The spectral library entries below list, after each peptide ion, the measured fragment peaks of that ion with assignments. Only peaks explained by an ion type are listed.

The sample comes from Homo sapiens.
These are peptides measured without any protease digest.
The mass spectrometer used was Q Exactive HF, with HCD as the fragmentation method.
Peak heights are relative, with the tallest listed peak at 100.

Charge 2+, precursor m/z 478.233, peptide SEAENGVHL
72.08|45.4%[imm(V)]  84.05|15.5%[imm(E-H2O)]  86.10|54.5%[imm(L/I)]
87.06|9.4%[imm(N)]  102.06|20.1%[imm(E)]  110.07|32.1%[imm(H)]
132.10|11.4%[y1]  173.09|11.0%[internal EA-CO]  183.08|6.0%[internal EA-H2O]
189.09|100.0%[a2]  199.07|4.0%[b2-H2O]  201.09|12.8%[internal EA]
217.08|86.4%[b2]  251.15|6.1%[y2-H2O]  269.16|68.4%[y2]
270.11|3.7%[b3-H2O]  288.12|10.6%[b3]  368.23|3.5%[y3]
372.15|3.2%[internal AENG]  408.20|4.0%[internal NGVH]  425.25|8.7%[y4]
539.30|10.4%[y5]  650.33|6.6%[y6-H2O]  668.34|7.8%[y6]
721.37|4.3%[y7-H2O]  739.38|34.6%[y7]
Confidence: 0.99

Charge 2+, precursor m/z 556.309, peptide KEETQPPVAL
84.05|2.6%[imm(E-H2O)]  84.08|13.0%[imm(K-NH3)]  86.10|46.5%[imm(L/I)]
101.07|3.6%[imm(Q)]  101.11|2.0%[a1]  102.06|2.0%[imm(E)]
132.10|88.9%[y1]  167.12|4.2%[internal PP-CO]  169.14|16.8%[internal PV-CO]
171.11|3.0%[internal VA]  185.13|5.5%[y2-H2O]  195.11|12.8%[internal PP]
197.13|10.4%[internal PV]  203.14|94.2%[y2]  230.12|4.9%[internal TQ]
240.14|4.2%[b2-H2O]  258.15|3.6%[b2]  268.17|7.3%[internal PVA]
294.18|18.3%[internal PPV]  299.65|9.6%[b5-H2O^2]  308.65|22.7%[b5^2]
341.15|2.7%[internal ETQ-H2O]  348.67|2.5%[b6-NH3^2]  357.18|53.0%[b6^2]
359.16|2.8%[internal ETQ]  365.22|17.5%[internal PPVA]  369.18|8.2%[b3-H2O]
387.19|4.7%[b3]  396.70|1.6%[b7-H2O^2]  397.19|3.5%[b7-NH3^2]
399.26|13.6%[y4]  405.71|18.2%[b7^2]  470.23|2.6%[b4-H2O]
488.24|3.0%[b4]  490.76|2.1%[b9^2]  496.32|83.3%[y5]
598.29|12.0%[b5-H2O]  599.27|14.9%[b5-NH3]  616.30|100.0%[b5]
713.35|17.2%[b6]  810.40|1.8%[b7]  881.48|5.5%[a8]
891.46|5.3%[b8-H2O]  892.46|4.0%[b8-NH3]  909.47|35.2%[b8]
952.52|2.1%[a9]  962.50|2.9%[b9-H2O]  980.51|12.5%[b9]
Confidence: 0.99

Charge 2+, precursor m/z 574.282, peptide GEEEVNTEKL
84.05|14.4%[imm(E-H2O)]  84.08|39.8%[imm(K-NH3)]  86.10|31.9%[imm(L/I)]
102.06|31.3%[imm(E)]  132.10|15.3%[y1]  159.08|90.3%[a2]
169.06|2.6%[b2-H2O]  187.07|100.0%[b2]  198.09|4.0%[internal NT-H2O]
201.13|2.7%[internal EV-CO]  203.10|2.9%[internal TE-CO]  213.09|3.8%[internal TE-H2O]
214.12|6.8%[internal VN]  216.10|13.2%[internal NT]  229.12|3.6%[internal EV]
231.10|11.8%[internal TE]  240.14|17.9%[internal EK-H2O]  241.08|16.1%[internal EE-H2O]
243.17|3.5%[y2-NH3]  258.15|5.5%[internal EK]  259.09|20.3%[internal EE]
260.20|38.2%[y2]  288.12|3.3%[a3]  298.11|6.6%[b3-H2O]
316.12|14.8%[b3]  327.13|4.1%[internal NTE-H2O]  340.15|4.4%[internal EEV-H2O]
341.18|3.5%[internal TEK-H2O]  345.14|5.3%[internal NTE]  358.16|4.4%[internal EEV]
359.19|8.6%[internal TEK]  371.23|5.7%[y3-H2O]  389.24|7.1%[y3]
417.16|2.7%[a4]  427.15|4.4%[b4-H2O]  444.21|4.9%[internal EVNT]
445.16|9.7%[b4]  473.24|2.7%[internal NTEK]  490.29|15.2%[y4]
586.32|5.4%[y5-H2O]  587.31|4.8%[y5-NH3]  604.33|31.7%[y5]
685.39|3.1%[y6-H2O]  686.38|2.5%[y6-NH3]  703.40|22.9%[y6]
814.44|4.0%[y7-H2O]  832.45|19.0%[y7]  943.48|6.7%[y8-H2O]
961.49|21.6%[y8]
Confidence: 0.99